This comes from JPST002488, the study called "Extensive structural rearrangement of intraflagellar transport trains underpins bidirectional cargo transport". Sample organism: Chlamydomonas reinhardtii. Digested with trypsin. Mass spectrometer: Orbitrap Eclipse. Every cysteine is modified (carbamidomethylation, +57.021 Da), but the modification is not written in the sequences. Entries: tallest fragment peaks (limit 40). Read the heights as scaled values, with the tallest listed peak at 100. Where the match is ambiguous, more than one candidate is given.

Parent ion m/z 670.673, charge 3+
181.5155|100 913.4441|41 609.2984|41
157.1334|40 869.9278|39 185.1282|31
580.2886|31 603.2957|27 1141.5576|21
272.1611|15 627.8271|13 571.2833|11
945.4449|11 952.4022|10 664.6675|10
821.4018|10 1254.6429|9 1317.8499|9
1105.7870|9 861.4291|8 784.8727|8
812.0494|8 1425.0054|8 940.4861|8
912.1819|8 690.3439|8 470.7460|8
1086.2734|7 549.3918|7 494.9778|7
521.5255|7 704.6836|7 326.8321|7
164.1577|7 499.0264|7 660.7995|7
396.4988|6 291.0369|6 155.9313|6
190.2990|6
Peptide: ALSPSNWLGSGHLGNVDTGK
How sure: fairly confident
Modifications: none
Theoretical neutral mass: 2008.9967 Da
Share of listed intensity explained: 53%
Bond coverage: 7 of 19
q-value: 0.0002
Order not fixed by the main ion series: A1-L2, S5-W7, G9-G11, H12-L13, G14-K20
Annotation: 157.13 -> a2; 185.13 -> b2; 272.16 -> b3; 470.75 -> y9²⁺; 571.28 -> y12²⁺; 580.29 -> y17³⁺; 609.30 -> y18³⁺; 627.83 -> y13²⁺; 664.67 -> parent-H2O³⁺; 690.34 -> y7; 821.40 -> y16²⁺; 869.93 -> y17²⁺; 913.44 -> y18²⁺; 940.49 -> y9; 1141.56 -> y12; 1254.64 -> y13